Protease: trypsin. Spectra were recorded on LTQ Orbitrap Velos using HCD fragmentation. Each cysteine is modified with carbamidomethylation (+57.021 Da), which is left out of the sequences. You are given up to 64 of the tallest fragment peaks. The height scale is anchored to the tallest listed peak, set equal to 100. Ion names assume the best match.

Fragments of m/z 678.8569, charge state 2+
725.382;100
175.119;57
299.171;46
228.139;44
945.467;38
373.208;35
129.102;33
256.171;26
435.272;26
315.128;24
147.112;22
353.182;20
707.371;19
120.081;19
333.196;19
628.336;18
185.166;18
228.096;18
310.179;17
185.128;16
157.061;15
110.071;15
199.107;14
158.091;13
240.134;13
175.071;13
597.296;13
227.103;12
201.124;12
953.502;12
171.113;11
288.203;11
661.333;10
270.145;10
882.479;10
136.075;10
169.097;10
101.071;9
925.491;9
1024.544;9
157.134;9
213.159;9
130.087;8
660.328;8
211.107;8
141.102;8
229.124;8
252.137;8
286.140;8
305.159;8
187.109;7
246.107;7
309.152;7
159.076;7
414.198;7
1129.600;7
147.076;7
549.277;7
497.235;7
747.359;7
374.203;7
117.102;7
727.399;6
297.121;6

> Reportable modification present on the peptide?
None to report.

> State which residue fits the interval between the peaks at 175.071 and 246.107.
With a residue mass of 71.037, alanine (A) matches the gap of 71.036.

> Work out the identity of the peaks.
  147.11 y1 +K
  373.21 y3 +PE
  628.34 y6 +PGT
  725.38 y7 +P
  925.49 y9 +SL
  175.07 b2 +SS
  246.11 b3 +A
  129.10 y1-H2O
  130.09 y1-NH3
  707.37 y7-H2O
  157.06 b2-H2O
  228.10 b3-H2O
  315.13 b4-H2O
  414.20 b5-H2O
  147.08 a2
  353.18 internal PPGT

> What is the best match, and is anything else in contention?
SSASVSLPPGTPEK
P(correct): 99%
Also possible: nothing close

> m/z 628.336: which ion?
That peak, m/z 628.336, is y6: the last 6 residues (PGTPEK), charge 1+.

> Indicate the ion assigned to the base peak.
m/z 725.382: y7, the last 7 residues (PPGTPEK), charge 1+.

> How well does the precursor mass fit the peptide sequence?
Theory gives m/z 678.8539; the error is then +4.4 ppm.